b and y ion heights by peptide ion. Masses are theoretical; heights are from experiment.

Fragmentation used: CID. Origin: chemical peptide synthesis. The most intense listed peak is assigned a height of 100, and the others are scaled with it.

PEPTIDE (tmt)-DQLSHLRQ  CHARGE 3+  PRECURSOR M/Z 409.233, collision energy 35
* 147.076 -> 5 = y1
* 277.164 -> 42 = y4++
* 303.178 -> 21 = y2
* 320.680 -> 34 = y5++
* 345.197 -> 62 = b1
* 377.222 -> 10 = y6++
* 416.262 -> 53 = y3
* 441.251 -> 27 = y7++
* 462.261 -> 5 = b6++
* 473.256 -> 100 = b2
* 540.312 -> 38 = b7++
* 553.320 -> 71 = y4
* 586.340 -> 49 = b3
* 640.353 -> 34 = y5
* 673.372 -> 36 = b4

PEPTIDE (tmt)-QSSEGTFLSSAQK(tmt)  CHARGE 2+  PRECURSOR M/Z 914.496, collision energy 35
* 358.229 -> 33 = b1
* 376.276 -> 41 = y1
* 445.261 -> 22 = b2
* 504.334 -> 35 = y2
* 505.298 -> 8 = y7++
* 532.293 -> 19 = b3
* 575.371 -> 33 = y3
* 661.335 -> 66 = b4
* 662.403 -> 60 = y4
* 692.370 -> 1 = y11++
* 718.357 -> 20 = b5
* 735.885 -> 4 = y12++
* 749.435 -> 100 = y5
* 819.405 -> 43 = b6
* 862.520 -> 60 = y6
* 966.473 -> 50 = b7
* 1009.588 -> 53 = y7
* 1079.557 -> 69 = b8
* 1110.636 -> 18 = y8
* 1166.589 -> 33 = b9
* 1167.657 -> 98 = y9
* 1253.621 -> 11 = b10
* 1296.700 -> 21 = y10
* 1324.658 -> 16 = b11
* 1383.732 -> 26 = y11
* 1452.717 -> 33 = b12
* 1470.764 -> 61 = y12

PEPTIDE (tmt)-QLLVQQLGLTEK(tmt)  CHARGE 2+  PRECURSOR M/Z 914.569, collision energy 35
* 358.229 -> 35 = b1
* 376.276 -> 29 = y1
* 471.313 -> 56 = b2
* 505.318 -> 17 = y2
* 584.397 -> 95 = b3
* 606.366 -> 45 = y3
* 683.465 -> 77 = b4
* 719.450 -> 19 = y4
* 776.472 -> 100 = y5
* 811.524 -> 50 = b5
* 889.556 -> 52 = y6
* 939.582 -> 50 = b6
* 1017.614 -> 42 = y7
* 1052.667 -> 65 = b7
* 1109.688 -> 22 = b8
* 1145.673 -> 76 = y8
* 1222.772 -> 32 = b9
* 1244.741 -> 70 = y9
* 1323.820 -> 14 = b10
* 1357.825 -> 42 = y10
* 1452.862 -> 19 = b11
* 1470.909 -> 38 = y11

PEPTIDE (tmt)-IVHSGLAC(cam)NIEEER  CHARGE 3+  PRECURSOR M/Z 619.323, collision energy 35
* 175.119 -> 2 = y1
* 290.194 -> 17 = b3++
* 304.162 -> 30 = y2
* 333.710 -> 17 = b4++
* 343.254 -> 8 = b1
* 362.221 -> 66 = b5++
* 418.763 -> 100 = b6++
* 433.204 -> 19 = y3
* 442.323 -> 25 = b2
* 454.282 -> 91 = b7++
* 475.206 -> 15 = y7++
* 510.724 -> 4 = y8++
* 534.297 -> 35 = b8++
* 562.247 -> 52 = y4
* 567.266 -> 4 = y9++
* 579.382 -> 47 = b3
* 591.319 -> 61 = b9++
* 595.777 -> 2 = y10++
* 639.293 -> 16 = y11++
* 647.861 -> 51 = b10++
* 666.414 -> 6 = b4
* 675.331 -> 26 = y5
* 712.382 -> 31 = b11++
* 723.435 -> 7 = b5
* 776.903 -> 57 = b12++
* 789.374 -> 43 = y6
* 836.519 -> 9 = b6
* 841.424 -> 24 = b13++
* 907.556 -> 13 = b7
* 949.404 -> 65 = y7
* 1020.441 -> 53 = y8
* 1133.526 -> 7 = y9
* 1190.547 -> 8 = y10
* 1277.579 -> 3 = y11

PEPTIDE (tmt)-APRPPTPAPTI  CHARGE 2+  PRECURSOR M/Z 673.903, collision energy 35
* 233.150 -> 4 = y2
* 301.207 -> 34 = b1
* 330.202 -> 28 = y3
* 425.261 -> 5 = b6++
* 473.787 -> 4 = b7++
* 498.292 -> 9 = y5
* 509.306 -> 16 = b8++
* 554.361 -> 8 = b3
* 557.832 -> 8 = b9++
* 599.340 -> 5 = y6
* 608.356 -> 32 = b10++
* 651.414 -> 11 = b4
* 793.445 -> 16 = y8
* 849.514 -> 14 = b6
* 949.547 -> 1 = y9
* 1017.604 -> 34 = b8
* 1046.599 -> 100 = y10
* 1215.705 -> 1 = b10

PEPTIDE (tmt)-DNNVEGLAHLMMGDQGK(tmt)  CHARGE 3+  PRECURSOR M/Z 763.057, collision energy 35
* 345.197 -> 2 = b1
* 376.276 -> 7 = y1
* 432.726 -> 2 = y6++
* 433.297 -> 15 = y2
* 554.788 -> 1 = y8++
* 561.356 -> 30 = y3
* 573.283 -> 5 = b3
* 590.301 -> 73 = b9++
* 623.318 -> 18 = y9++
* 646.843 -> 100 = b10++
* 658.836 -> 4 = y10++
* 672.351 -> 7 = b4
* 676.383 -> 15 = y4
* 712.364 -> 60 = b11++
* 715.378 -> 3 = y11++
* 733.404 -> 53 = y5
* 743.889 -> 14 = y12++
* 777.884 -> 18 = b12++
* 801.394 -> 11 = b5
* 806.395 -> 13 = b13++
* 808.410 -> 1 = y13++
* 857.945 -> 2 = y14++
* 858.415 -> 17 = b6
* 863.908 -> 25 = b14++
* 864.445 -> 71 = y6
* 914.966 -> 1 = y15++
* 927.937 -> 21 = b15++
* 956.448 -> 6 = b16++
* 971.500 -> 19 = b7
* 971.987 -> 10 = y16++
* 995.485 -> 61 = y7
* 1042.537 -> 63 = b8
* 1108.569 -> 22 = y8
* 1179.596 -> 3 = b9
* 1245.628 -> 4 = y9

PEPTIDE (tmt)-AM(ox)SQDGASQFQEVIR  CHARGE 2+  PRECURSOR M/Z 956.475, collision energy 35
* 301.207 -> 3 = b1
* 387.271 -> 6 = y3
* 448.243 -> 2 = b2
* 460.253 -> 2 = y7++
* 516.314 -> 3 = y4
* 535.275 -> 1 = b3
* 644.373 -> 3 = y5
* 663.333 -> 2 = b4
* 778.360 -> 42 = b5
* 791.441 -> 6 = y6
* 835.382 -> 1 = b6
* 906.419 -> 11 = b7
* 919.500 -> 5 = y7
* 993.451 -> 2 = b8
* 1006.532 -> 8 = y8
* 1077.569 -> 3 = y9
* 1121.509 -> 4 = b9
* 1134.590 -> 100 = y10
* 1249.617 -> 9 = y11
* 1268.578 -> 3 = b10
* 1377.676 -> 2 = y12
* 1396.636 -> 2 = b11
* 1464.708 -> 8 = y13
* 1525.679 -> 3 = b12
* 1611.743 -> 3 = y14
* 1624.747 -> 2 = b13
* 1737.832 -> 5 = b14

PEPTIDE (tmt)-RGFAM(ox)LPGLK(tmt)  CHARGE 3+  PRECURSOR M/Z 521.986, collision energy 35
* 322.221 -> 53 = y4++
* 376.276 -> 21 = y1
* 404.720 -> 53 = b5++
* 461.263 -> 53 = b6++
* 489.360 -> 16 = y2
* 509.789 -> 11 = b7++
* 538.300 -> 5 = b8++
* 546.381 -> 32 = y3
* 594.842 -> 11 = b9++
* 643.434 -> 100 = y4
* 756.518 -> 5 = y5
* 808.434 -> 5 = b5
* 921.518 -> 11 = b6

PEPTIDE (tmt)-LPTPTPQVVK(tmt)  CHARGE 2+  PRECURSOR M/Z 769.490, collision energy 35
* 343.254 -> 53 = b1
* 376.276 -> 17 = y1
* 400.266 -> 13 = y5++
* 440.307 -> 2 = b2
* 475.344 -> 14 = y2
* 499.316 -> 9 = y7++
* 541.355 -> 18 = b3
* 549.840 -> 2 = y8++
* 574.413 -> 8 = y3
* 598.366 -> 16 = y9++
* 702.471 -> 2 = y4
* 739.455 -> 12 = b5
* 799.524 -> 32 = y5
* 900.572 -> 2 = y6
* 964.567 -> 3 = b7
* 997.624 -> 31 = y7
* 1063.635 -> 6 = b8
* 1098.672 -> 3 = y8
* 1162.703 -> 10 = b9
* 1195.725 -> 100 = y9